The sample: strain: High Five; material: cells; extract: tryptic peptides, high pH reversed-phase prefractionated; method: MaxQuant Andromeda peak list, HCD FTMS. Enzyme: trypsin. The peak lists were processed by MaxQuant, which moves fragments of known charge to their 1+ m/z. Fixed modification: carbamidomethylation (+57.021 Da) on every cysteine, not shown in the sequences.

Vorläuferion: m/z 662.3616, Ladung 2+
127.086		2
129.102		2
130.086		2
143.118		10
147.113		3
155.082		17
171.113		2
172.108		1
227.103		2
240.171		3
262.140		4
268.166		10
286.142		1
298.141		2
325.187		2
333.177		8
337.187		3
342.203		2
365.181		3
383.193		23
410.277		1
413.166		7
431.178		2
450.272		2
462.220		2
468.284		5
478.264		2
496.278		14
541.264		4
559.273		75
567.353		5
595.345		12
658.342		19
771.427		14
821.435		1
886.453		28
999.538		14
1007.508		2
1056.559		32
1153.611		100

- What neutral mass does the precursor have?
  By the relation M = (m/z − 1.00728) × 2, M is 1322.709 Da.

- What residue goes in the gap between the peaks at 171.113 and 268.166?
  The gap comes to 97.053. The residue that fits is proline (P), residue mass 97.053.

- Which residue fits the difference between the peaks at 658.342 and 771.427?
  Peak-to-peak difference 113.085; matches leucine or isoleucine (L/I), residue mass 113.084.

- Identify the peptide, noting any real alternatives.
  GIPGLDLVPEADK [almost certain, 99%]

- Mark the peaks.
  127.086 int PG-CO; 129.102 y1-H2O; 130.086 y1-NH3; 143.118 a2; 147.113 y1; 155.082 int PG; 171.113 b2; 227.103 int PE; 240.171 a3; 262.140 y2; 268.166 b3; 286.142 int GLD; 298.141 int PEA; 325.187 b4; 333.177 y3; 342.203 int LDL; 383.193 int PGLD; 413.166 int PEAD; 462.220 y4; 496.278 int PGLDL; 541.264 y5-H2O; 559.273 y5; 595.345 int PGLDLV; 658.342 y6; 771.427 y7; 886.453 y8; 999.538 y9; 1056.559 y10; 1153.611 y11

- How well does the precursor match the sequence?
  Compared with the calculated m/z (662.3614), the error amounts to +0.4 ppm.